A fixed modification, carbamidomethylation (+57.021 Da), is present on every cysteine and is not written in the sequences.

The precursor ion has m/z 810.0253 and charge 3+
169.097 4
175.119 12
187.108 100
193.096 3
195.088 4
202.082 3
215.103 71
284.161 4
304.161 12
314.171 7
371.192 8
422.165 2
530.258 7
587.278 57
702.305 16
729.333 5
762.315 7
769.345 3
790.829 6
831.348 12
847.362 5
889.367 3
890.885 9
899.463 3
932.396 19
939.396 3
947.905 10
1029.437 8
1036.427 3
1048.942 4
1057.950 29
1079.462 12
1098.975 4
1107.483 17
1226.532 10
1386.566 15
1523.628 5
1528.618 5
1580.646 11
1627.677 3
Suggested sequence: DVVGYNSLGHCFFTEDGPEER (confidence 0.99)
PTMs: only the fixed ones
Formula: C105H150N28O37S
Calculated mass: 2427.0437 Da
Share of listed intensity explained: 93%
Backbone bonds with an ion: 18 of 20
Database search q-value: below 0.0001
From protein: Cell migration-inducing and hyaluronan-binding protein (CEMIP, Q8WUJ3)
Location: 602-622
Taxon: Homo sapiens
Ion assignments:
- y1, 175.119
- a2, 187.108
- GH internal, 195.088
- NS internal, 202.082
- b2, 215.103
- y2, 304.161
- b3, 314.171
- b4, 371.192
- GYNS internal, 422.165
- y4, 530.258
- y5, 587.278
- y6, 702.305
- y12^2+, 762.315
- y13^2+, 790.829
- y7, 831.348
- y14^2+, 847.362
- y15^2+, 890.885
- y8, 932.396
- y16-NH3^2+, 939.396
- y16^2+, 947.905
- y17^2+, 1029.437
- y18-H2O^2+, 1048.942
- y18^2+, 1057.950
- y9, 1079.462
- y19-NH3^2+, 1098.975
- y19^2+, 1107.483
- y10, 1226.532
- y11, 1386.566
- y12, 1523.628
- y13, 1580.646

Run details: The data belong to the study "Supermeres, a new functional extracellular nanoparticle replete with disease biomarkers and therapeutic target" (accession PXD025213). The sample under study is from Homo sapiens. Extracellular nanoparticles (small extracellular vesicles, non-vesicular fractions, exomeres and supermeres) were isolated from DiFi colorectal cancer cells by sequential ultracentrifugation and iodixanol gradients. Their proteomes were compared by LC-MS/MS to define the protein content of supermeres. Proteins were digested with trypsin. The fragmentation method was HCD, and the measurements were made on Q Exactive Plus.